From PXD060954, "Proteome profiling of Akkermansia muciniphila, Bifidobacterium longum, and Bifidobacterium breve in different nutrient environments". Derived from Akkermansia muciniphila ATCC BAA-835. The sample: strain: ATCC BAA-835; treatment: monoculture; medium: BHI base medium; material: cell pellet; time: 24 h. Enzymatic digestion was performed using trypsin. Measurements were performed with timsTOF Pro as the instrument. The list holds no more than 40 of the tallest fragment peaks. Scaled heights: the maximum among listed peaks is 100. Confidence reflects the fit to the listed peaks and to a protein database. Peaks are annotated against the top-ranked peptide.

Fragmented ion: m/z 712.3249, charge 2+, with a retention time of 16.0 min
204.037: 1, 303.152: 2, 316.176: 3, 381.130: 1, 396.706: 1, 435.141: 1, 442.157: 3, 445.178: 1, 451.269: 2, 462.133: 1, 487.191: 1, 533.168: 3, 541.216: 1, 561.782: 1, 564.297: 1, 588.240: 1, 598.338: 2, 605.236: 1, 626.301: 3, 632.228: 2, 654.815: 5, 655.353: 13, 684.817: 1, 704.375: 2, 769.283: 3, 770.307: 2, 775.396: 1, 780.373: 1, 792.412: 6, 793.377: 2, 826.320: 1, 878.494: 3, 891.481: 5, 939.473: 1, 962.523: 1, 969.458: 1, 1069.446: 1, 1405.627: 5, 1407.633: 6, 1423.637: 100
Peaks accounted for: y6++ = 396.706, y3 = 451.269, b4 = 462.133, b9++ = 487.191, b5 = 533.168, y9++ = 561.782, y4 = 598.338, y10++ = 626.301, b6 = 632.228, y11++ = 654.815, y5 = 655.353, b7 = 769.283, y6-NH3 = 775.396, y6 = 792.412, b8 = 826.320, y7 = 891.481, y8 = 962.523, b10-NH3 = 1069.446, precursor = 1423.637
Putative IDs:
1) N[Deamidated]GEC[Carbamidomethyl]AVHGFLYR - 99%
Mods: deamidation on N1 and carbamidomethylation on C4; Formula: C62H90N18O19S; Calculated mass: 1422.6350 Da; Mass error: +0.1 ppm; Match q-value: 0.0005; Stretches of unproven order: L10-R12